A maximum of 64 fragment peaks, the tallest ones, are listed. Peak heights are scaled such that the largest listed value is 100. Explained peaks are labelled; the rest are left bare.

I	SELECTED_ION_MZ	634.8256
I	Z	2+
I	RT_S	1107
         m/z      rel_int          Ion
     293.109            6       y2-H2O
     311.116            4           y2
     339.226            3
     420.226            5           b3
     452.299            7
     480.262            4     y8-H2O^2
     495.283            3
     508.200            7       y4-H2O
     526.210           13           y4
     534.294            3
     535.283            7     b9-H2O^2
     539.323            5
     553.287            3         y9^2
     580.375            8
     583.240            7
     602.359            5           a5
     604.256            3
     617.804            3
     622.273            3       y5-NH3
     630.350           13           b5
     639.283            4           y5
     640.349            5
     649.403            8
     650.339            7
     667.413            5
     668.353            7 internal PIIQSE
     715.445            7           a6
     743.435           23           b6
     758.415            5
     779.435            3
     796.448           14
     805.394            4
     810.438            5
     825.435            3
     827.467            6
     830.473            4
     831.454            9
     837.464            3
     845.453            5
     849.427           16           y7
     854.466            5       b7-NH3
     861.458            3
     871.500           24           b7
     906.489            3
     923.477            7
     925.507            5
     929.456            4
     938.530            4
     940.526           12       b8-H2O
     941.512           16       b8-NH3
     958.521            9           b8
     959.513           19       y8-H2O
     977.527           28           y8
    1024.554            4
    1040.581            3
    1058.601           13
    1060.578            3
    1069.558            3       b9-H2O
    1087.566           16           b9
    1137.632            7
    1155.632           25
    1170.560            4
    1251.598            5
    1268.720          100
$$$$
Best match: YQKPIIQSEY
Chance of being right: 0.99
Competing matches: none in contention
Modifications: none | Molecular formula: C59H89N13O18 | Mass error: -6.5 ppm | Bond coverage: 8 of 9 | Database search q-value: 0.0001 | Protein match: Beta-glucuronidase (GUSB, P08236) | Position in protein: 532-541 | Species: Homo sapiens | Measured neutral mass: 1267.637 Da | Order not fixed by the main ion series: P4-I5

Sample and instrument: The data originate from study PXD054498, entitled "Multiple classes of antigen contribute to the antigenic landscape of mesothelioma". The sample material stems from Homo sapiens. Recorded for this sample: material: pleural effusion cells; clinical group: epithelioid malignant pleural mesothelioma; extract: HLA class I peptides (W6/32 immunoprecipitation). Peptides analyzed as is, no protease digest. The instrument used was Bruker Daltonics timsTOF series.